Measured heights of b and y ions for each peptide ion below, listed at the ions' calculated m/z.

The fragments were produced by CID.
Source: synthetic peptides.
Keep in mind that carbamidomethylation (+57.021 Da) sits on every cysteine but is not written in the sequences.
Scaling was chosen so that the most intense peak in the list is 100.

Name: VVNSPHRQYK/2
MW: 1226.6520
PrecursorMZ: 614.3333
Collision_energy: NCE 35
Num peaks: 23
199.1441 10 b2+
310.1761 10 y2+
313.1870 12 b3+
317.6690 4 b6++
366.2010 7 y5++
400.2191 8 b4+
414.7274 14 y6++
438.2347 9 y3+
458.2434 12 y7++
459.7488 39 b8++
497.2718 10 b5+
515.2649 75 y8++
541.2805 100 b9++
564.7991 29 y9++
594.3358 26 y4+
634.3307 9 b6+
731.3947 12 y5+
790.4318 23 b7+
828.4475 58 y6+
915.4796 22 y7+
918.4904 14 b8+
1029.5225 19 y8+
1081.5537 15 b9+

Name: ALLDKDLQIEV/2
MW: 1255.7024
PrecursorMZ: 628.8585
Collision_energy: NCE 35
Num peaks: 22
185.1284 1 b2+
247.1288 7 y2+
298.2125 3 b3+
360.2129 10 y3+
413.2395 3 b4+
449.2556 3 b8++
488.2715 7 y4+
505.7977 17 b9++
536.7979 7 y9++
541.3344 5 b5+
570.3190 100 b10++
593.3399 1 y10++
601.3555 2 y5+
656.3614 1 b6+
716.3825 2 y6+
769.4454 12 b7+
844.4775 2 y7+
897.5040 34 b8+
959.5044 6 y8+
1010.5881 44 b9+
1072.5885 7 y9+
1139.6306 3 b10+

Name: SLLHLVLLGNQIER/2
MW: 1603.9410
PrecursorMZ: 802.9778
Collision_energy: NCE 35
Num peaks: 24
304.1616 3 y2+
417.2456 4 y3+
451.2664 15 b4+
545.3042 4 y4+
564.3504 33 b5+
577.8482 2 y10++
646.3777 35 y11++
659.3471 18 y5+
663.4188 38 b6+
702.9197 11 y12++
716.3686 100 y6+
759.4617 4 y13++
776.5029 40 b7+
829.4526 43 y7+
889.5870 54 b8+
942.5367 56 y8+
946.6084 12 b9+
1041.6051 56 y9+
1060.6514 3 b10+
1154.6892 27 y10+
1188.7100 3 b11+
1291.7480 4 y11+
1301.7939 4 b12+
1430.8365 5 b13+

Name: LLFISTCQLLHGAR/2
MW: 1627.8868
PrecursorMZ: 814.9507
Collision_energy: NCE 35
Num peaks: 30
246.1561 4 y2+
303.1775 14 y3+
374.2438 21 b3+
397.7352 4 y7++
440.2365 46 y4+
487.3279 7 b4+
528.2744 16 y9++
553.3205 23 y5+
571.7904 16 y10++
574.3599 6 b5+
628.3324 34 y11++
663.8655 11 b11++
666.4045 24 y6+
675.4076 7 b6+
692.3763 60 b12++
701.8666 79 y12++
727.8948 9 b13++
758.4086 29 y13++
794.4631 31 y7+
954.4938 53 y8+
963.4968 6 b8+
1055.5415 41 y9+
1076.5809 20 b9+
1142.5735 100 y10+
1189.6649 16 b10+
1255.6576 19 y11+
1326.7239 33 b11+
1383.7454 11 b12+
1402.7260 7 y12+
1454.7825 13 b13+

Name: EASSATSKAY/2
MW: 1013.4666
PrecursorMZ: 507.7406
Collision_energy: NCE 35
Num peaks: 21
182.0812 85 y1+
201.0870 10 b2+
253.1183 54 y2+
288.1190 7 b3+
320.6687 2 y6++
364.1847 7 y7++
375.1510 5 b4+
381.2133 29 y3+
407.7007 27 y8++
417.2036 22 b9++
443.2193 5 y9++
446.1881 15 b5+
468.2453 63 y4+
547.2358 7 b6+
569.2930 100 y5+
634.2679 5 b7+
640.3301 37 y6+
727.3621 22 y7+
762.3629 34 b8+
814.3941 29 y8+
833.4000 63 b9+

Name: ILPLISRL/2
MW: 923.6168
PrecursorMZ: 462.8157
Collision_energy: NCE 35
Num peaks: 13
227.1754 13 b2+
288.2030 1 y2+
349.7316 100 y6++
375.2350 2 y3+
397.2683 8 b7++
406.2737 7 y7++
437.3122 1 b4+
488.3191 3 y4+
550.3963 2 b5+
637.4283 1 b6+
698.4559 34 y6+
793.5294 4 b7+
811.5400 1 y7+

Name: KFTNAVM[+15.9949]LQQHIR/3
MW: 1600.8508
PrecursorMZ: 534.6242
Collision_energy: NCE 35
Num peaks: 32
175.1190 6 y1+
213.1346 2 y3++
276.1707 5 b2+
277.1639 6 y4++
288.2030 5 y2+
331.1870 2 b6++
341.1932 2 y5++
377.2183 2 b3+
397.7352 6 y6++
404.7047 7 b7++
425.2619 12 y3+
461.2468 7 b8++
471.2529 10 y7++
491.2613 7 b4+
520.7871 7 y8++
525.2761 57 b9++
553.3205 19 y4+
556.3057 4 y9++
562.2984 6 b5+
589.3054 2 b10++
613.3271 6 y10++
657.8348 13 b11++
661.3668 10 b6+
663.8510 40 y11++
681.3791 16 y5+
714.3768 11 b12++
737.3852 100 y12++
794.4631 9 y6+
808.4022 9 b7+
921.4863 5 b8+
941.4985 7 y7+
1049.5448 1 b9+

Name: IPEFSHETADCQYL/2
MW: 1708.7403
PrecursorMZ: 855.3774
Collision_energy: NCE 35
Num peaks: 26
295.1652 5 y2+
423.2238 2 y3+
487.2551 1 b4+
564.2538 3 b10++
574.2871 1 b5+
583.2545 9 y4+
644.2692 5 b11++
685.7877 4 y11++
698.2814 5 y5+
708.2985 65 b12++
711.3461 6 b6+
769.3185 4 y6+
789.8301 100 b13++
798.8354 22 y13++
840.3887 8 b7+
870.3662 2 y7+
941.4363 10 b8+
999.4088 3 y8+
1012.4734 19 b9+
1127.5004 27 b10+
1136.4677 2 y9+
1223.4998 3 y10+
1287.5310 8 b11+
1370.5681 2 y11+
1415.5896 15 b12+
1499.6107 1 y12+

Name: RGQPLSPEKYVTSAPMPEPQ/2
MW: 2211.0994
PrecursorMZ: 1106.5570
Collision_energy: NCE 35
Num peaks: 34
342.1884 3 b3+
373.1718 3 y3+
470.2245 25 y4+
552.3253 12 b5+
601.2650 2 y5+
639.3573 24 b6+
678.8671 1 b12++
698.3178 37 y6+
757.9017 2 b14++
769.3549 12 y7+
806.4281 3 b15++
856.3869 3 y8+
865.4526 13 b8+
871.9484 13 b16++
920.4747 8 b17++
957.4346 5 y9+
984.9960 88 b18++
993.5476 16 b9+
1033.5225 18 b19++
1056.5031 4 y10+
1156.6110 9 b10+
1219.5664 4 y11+
1255.6793 25 b11+
1347.6613 7 y12+
1356.7271 9 b12+
1443.7590 10 b13+
1514.7961 100 b14+
1573.7567 10 y14+
1611.8489 3 b15+
1660.7887 6 y15+
1742.8894 64 b16+
1839.9421 6 b17+
1870.9255 4 y17+
1968.9847 10 b18+

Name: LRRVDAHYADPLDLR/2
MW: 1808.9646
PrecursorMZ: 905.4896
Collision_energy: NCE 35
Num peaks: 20
270.1924 2 b2+
288.2030 19 y2+
403.2299 3 y3+
481.7507 2 y8++
599.3098 7 b10++
613.3668 100 y5+
640.3889 17 b5+
643.3122 2 y11++
711.4260 2 b6+
728.3937 2 y6+
761.8917 4 b13++
770.8970 2 y13++
818.4337 3 b14++
848.4849 2 b7+
1082.5853 3 b9+
1099.5531 5 y9+
1170.5902 17 y10+
1197.6123 84 b10+
1522.7761 19 b13+
1635.8601 2 b14+

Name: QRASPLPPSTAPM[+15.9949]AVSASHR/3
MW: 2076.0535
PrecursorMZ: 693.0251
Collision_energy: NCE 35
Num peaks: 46
270.6481 1 b5++
285.1670 1 b2+
312.1779 2 y2+
327.1901 1 b6++
356.2041 1 b3+
375.7165 12 b7++
399.2099 6 y3+
424.2429 10 b8++
437.7136 3 y8++
443.2361 4 b4+
467.7589 3 b9++
470.2470 8 y4+
486.2400 85 y9++
518.2827 7 b10++
521.7585 11 y10++
540.2889 2 b5+
553.8013 27 b11++
557.2791 29 y5+
572.2824 5 y11++
602.3276 6 b12++
615.7984 4 y12++
653.3729 93 b6+
656.3475 16 y6+
664.3248 8 y13++
675.8453 10 b13++
711.3639 8 b14++
712.8512 100 y14++
727.3846 15 y7+
750.4257 2 b7+
760.8981 18 b15++
769.3932 3 y15++
804.4141 4 b16++
817.9196 5 y16++
839.9327 3 b17++
874.4200 7 y8+
883.4487 5 b18++
896.9542 2 y18++
934.5105 6 b9+
951.9781 7 b19++
971.4727 95 y9+
1035.5582 7 b10+
1042.5099 5 y10+
1106.5953 49 b11+
1143.5575 3 y11+
1230.5896 2 y12+
1327.6423 7 y13+

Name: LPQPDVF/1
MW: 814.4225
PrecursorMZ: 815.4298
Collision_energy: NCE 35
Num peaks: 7
265.1547 3 y2+
339.2027 18 b3+
477.2344 47 y4+
551.2824 20 b5+
605.2930 15 y5+
650.3508 100 b6+
702.3457 20 y6+

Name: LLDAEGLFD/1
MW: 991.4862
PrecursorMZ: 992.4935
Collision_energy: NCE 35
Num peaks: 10
342.2024 2 b3+
413.2395 2 b4+
542.2820 9 b5+
580.2613 5 y5+
599.3035 23 b6+
651.2985 5 y6+
712.3876 82 b7+
766.3254 5 y7+
859.4560 100 b8+
879.4094 2 y8+

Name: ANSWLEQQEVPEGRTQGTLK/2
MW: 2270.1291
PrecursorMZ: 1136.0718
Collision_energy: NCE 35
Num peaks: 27
418.2660 2 y4+
572.2827 2 b5+
647.3723 2 y6+
701.3253 2 b6+
785.9128 1 y14++
803.4734 4 y7+
812.8893 3 b14++
829.3839 2 b7+
850.4341 6 y15++
860.4948 18 y8+
906.9761 2 y16++
957.4424 3 b8+
989.5374 6 y9+
1000.0158 2 y17++
1043.5319 12 y18++
1086.4851 100 b9+
1100.5532 5 y19++
1185.5535 21 b10+
1314.7012 12 y12+
1411.6488 3 b12+
1442.7598 6 y13+
1570.8184 8 y14+
1624.7714 4 b14+
1699.8610 5 y15+
1812.9451 2 y16+
1853.8777 2 b16+
1910.8992 1 b17+